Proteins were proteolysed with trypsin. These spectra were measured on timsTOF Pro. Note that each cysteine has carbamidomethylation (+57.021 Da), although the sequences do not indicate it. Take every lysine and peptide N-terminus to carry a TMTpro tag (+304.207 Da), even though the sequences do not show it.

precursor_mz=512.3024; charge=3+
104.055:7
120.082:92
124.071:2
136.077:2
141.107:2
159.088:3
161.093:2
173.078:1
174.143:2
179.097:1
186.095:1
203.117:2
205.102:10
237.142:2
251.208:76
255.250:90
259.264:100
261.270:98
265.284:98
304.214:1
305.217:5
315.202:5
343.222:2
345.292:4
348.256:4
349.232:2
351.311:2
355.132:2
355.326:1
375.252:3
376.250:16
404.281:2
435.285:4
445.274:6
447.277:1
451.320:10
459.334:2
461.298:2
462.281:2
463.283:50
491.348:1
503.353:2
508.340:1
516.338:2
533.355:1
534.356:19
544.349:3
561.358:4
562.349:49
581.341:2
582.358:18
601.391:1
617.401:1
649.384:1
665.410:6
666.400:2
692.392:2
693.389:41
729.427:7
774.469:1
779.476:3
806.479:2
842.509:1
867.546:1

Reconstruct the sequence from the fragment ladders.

The precursor, m/z 512.3024 with charge state 3+, has neutral mass 1533.885 Da.

y ions in order from the C-terminus, measured from water plus a proton (19.018):
y1 451.320: +432.302 = K(+304.21)
y2 582.358: +131.038 = M
y3 729.427: +147.069 = F
y4 842.509: +113.082 = L/I
Final y -> MH+: 692.38 = residues not identified by this step

Series: b; read from: N-terminus; start: a proton (1.007):
b1 376.250: +375.243 = A with the terminal +304.21
b2 463.283: +87.033 = S
b3 562.349: +99.066 = V
b4 693.389: +131.040 = M
b5 806.479: +113.090 = L/I
Whole peptide (MH+, less water) minus the last b ion: 710.40 = residues not identified by this step

We match the spectrum to ASVMLFMK, calculated mass 1533.891 Da. Note that the steps do not separate L from I.

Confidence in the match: very strong, 99%
Labelled peaks: Imm-F 120.08; a(1) 348.26; b(1) 376.25; a(2) 435.29; b(2)-H2O 445.27; y(1) 451.32; b(2) 463.28; a(3) 534.36; b(3) 562.35; y(2) 582.36; b(4) 693.39; y(3) 729.43; b(5) 806.48; y(4) 842.51